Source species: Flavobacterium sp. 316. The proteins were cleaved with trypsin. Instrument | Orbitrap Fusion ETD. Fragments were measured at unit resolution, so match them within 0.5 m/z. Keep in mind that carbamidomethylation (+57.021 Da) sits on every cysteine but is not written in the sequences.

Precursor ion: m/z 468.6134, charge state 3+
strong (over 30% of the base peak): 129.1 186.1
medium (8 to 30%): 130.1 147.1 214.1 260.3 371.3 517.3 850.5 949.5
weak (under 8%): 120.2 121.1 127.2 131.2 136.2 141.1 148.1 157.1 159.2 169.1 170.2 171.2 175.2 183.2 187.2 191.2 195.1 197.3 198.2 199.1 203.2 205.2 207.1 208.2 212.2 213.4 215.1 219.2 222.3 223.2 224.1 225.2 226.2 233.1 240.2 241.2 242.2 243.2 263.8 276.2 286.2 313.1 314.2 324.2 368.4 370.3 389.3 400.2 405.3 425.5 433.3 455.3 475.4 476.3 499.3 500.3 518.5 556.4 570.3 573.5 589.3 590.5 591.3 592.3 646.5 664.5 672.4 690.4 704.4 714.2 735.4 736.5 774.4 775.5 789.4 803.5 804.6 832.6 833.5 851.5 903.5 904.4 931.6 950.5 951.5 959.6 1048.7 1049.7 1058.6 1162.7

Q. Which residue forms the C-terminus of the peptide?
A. Lysine, i.e. K.

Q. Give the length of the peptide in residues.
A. 12 residues in total.

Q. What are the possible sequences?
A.
- LKNVVDAFKELK [99%]

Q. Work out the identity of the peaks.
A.
y1-18	129.1
a2	214.1
y8	949.5
y2	260.3
y7	850.5
y1	147.1
y4	517.3
y8 13C	950.5
y5	664.5
y3	389.3
imm(F)	120.2
y6(2+)	368.4
y7 13C	851.5
y6	735.4
b4	455.3
y8(2+)	475.4
b2-17	225.2
y6 13C	736.5
y4 13C	518.5
y9	1048.7
y10	1162.7
y9 13C	1049.7